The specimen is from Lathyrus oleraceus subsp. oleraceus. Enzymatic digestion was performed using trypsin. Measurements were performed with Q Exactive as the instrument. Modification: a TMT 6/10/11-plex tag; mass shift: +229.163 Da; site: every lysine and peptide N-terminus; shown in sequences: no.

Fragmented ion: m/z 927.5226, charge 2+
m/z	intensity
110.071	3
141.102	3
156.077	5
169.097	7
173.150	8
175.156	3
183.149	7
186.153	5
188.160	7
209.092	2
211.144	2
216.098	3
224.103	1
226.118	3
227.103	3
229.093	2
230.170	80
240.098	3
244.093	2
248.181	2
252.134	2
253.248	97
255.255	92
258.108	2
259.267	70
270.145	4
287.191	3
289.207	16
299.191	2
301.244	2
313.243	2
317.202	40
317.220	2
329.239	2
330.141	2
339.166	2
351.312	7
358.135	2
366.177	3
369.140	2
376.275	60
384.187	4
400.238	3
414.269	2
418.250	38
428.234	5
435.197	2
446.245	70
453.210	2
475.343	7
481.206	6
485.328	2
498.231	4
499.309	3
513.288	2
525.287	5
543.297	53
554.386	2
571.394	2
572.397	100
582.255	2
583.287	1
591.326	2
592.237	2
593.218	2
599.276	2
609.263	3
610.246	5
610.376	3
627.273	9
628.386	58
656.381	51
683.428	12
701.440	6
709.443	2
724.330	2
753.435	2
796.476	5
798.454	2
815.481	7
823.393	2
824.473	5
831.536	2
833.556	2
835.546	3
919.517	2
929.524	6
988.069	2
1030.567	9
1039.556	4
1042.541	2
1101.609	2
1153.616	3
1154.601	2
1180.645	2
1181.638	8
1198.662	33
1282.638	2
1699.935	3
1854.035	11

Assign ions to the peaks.
376.28 -> y1 +K, 475.34 -> y2 +V, 572.40 -> y3 +P, 701.44 -> y4 +E, 815.48 -> y5 +N, 929.52 -> y6 +N, 1030.57 -> y7 +T, 1101.61 -> y8 +A, 1198.66 -> y9 +P, 317.20 -> b1 +S, 446.25 -> b2 +E, 543.30 -> b3 +P, 656.38 -> b4 +I, 753.44 -> b5 +P, 824.47 -> b6 +A, 1039.56 -> b8 +TN, 1282.64 -> b10 +NE, 554.39 -> y3-H2O, 683.43 -> y4-H2O, 798.45 -> y5-NH3, 1180.65 -> y9-H2O, 1181.64 -> y9-NH3, 591.33 -> y9-NH3^2+, 428.23 -> b2-H2O, 525.29 -> b3-H2O, 289.21 -> a1, 418.25 -> a2, 628.39 -> a4, 796.48 -> a6, 1854.04 -> precursor, 141.10 -> internal-PA-CO, 169.10 -> internal-PA, 183.15 -> internal-PI-CO, 209.09 -> internal-EP-H2O, 211.14 -> internal-PI, 216.10 -> internal-TN, 227.10 -> internal-EP, 229.09 -> internal-NN, 244.09 -> internal-NE, 252.13 -> internal-PAT-H2O, 270.15 -> internal-PAT, 330.14 -> internal-TNN, 358.14 -> internal-NNE, 384.19 -> internal-PATN, 498.23 -> internal-PATNN, 627.27 -> internal-PATNNE, 230.17 -> cleaved tag

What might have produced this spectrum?
#1 SEPIPATNNEPVK (prob. 0.99)

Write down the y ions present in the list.
y1, y2, y3, y4, y5, y6, y7, y8 and y9.